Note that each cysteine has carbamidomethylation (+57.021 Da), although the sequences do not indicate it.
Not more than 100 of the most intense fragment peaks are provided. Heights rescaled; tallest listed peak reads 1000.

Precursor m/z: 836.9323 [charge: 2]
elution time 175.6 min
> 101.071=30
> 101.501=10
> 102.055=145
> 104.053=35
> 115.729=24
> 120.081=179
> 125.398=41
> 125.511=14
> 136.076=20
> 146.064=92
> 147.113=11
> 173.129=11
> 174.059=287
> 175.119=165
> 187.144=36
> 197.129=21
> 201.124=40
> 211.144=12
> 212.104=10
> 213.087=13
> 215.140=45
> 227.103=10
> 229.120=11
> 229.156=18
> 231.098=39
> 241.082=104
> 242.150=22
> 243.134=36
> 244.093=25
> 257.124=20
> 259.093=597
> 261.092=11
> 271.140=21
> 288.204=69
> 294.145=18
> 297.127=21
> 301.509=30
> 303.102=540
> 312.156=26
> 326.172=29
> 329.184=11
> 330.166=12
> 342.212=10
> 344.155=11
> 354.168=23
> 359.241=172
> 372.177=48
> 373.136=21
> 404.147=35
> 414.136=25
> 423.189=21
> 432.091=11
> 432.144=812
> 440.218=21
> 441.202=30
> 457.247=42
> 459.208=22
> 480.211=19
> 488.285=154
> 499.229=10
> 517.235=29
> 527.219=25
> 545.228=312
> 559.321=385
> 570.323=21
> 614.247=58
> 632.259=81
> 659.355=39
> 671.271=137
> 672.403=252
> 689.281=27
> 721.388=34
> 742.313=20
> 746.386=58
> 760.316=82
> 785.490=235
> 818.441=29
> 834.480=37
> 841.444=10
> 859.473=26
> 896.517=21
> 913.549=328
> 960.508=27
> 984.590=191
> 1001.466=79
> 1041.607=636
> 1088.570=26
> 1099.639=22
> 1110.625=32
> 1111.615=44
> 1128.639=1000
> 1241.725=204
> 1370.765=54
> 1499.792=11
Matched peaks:
175.12 y1 +R
288.20 y2 +L
359.24 y3 +A
488.29 y4 +E
559.32 y5 +A
672.40 y6 +I
785.49 y7 +L
913.55 y8 +Q
984.59 y9 +A
1041.61 y10 +G
1128.64 y11 +S
1241.73 y12 +L
1370.77 y13 +E
174.06 b1 +[Acetyl]-M
303.10 b2 +E
432.14 b3 +E
545.23 b4 +L
632.26 b5 +S
689.28 b6 +G
760.32 b7 +A
1001.47 b9 +QL
342.21 y3-NH3
896.52 y8-NH3
1110.63 y11-H2O
1111.62 y11-NH3
414.14 b3-H2O
527.22 b4-H2O
614.25 b5-H2O
671.27 b6-H2O
742.31 b7-H2O
146.06 a1
404.15 a3
517.24 a4
173.13 int LS-CO
201.12 int LS
215.14 int EL-CO
231.10 int EE-CO
241.08 int EE-H2O
242.15 int QL
243.13 int EL
257.12 int GAQ
259.09 int EE
312.16 int ELS-H2O
329.18 int LSGA
330.17 int ELS
344.16 int SGAQ
354.17 int EEL-H2O
372.18 int EEL
459.21 int EELS
101.07 immonium Q
102.06 immonium E
104.05 immonium M
Candidate: [Acetyl]-MEELSGAQLIAEALR
Conf.: high
Other possibilities: none close
Mass error: -0.1 ppm
Explained intensity: 88%
Cleavages seen: 14 of 14
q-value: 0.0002

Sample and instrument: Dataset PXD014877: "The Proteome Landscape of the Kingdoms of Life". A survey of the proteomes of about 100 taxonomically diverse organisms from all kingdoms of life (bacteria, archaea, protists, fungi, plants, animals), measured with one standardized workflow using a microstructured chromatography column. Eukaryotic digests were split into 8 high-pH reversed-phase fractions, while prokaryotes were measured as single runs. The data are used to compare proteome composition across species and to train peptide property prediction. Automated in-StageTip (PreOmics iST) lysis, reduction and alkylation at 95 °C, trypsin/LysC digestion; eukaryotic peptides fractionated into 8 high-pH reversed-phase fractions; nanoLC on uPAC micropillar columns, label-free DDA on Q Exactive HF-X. Sample details: organism: Gallus gallus; fraction: high-pH fraction 7. Proteins were cut into peptides with trypsin. Fragmented by HCD.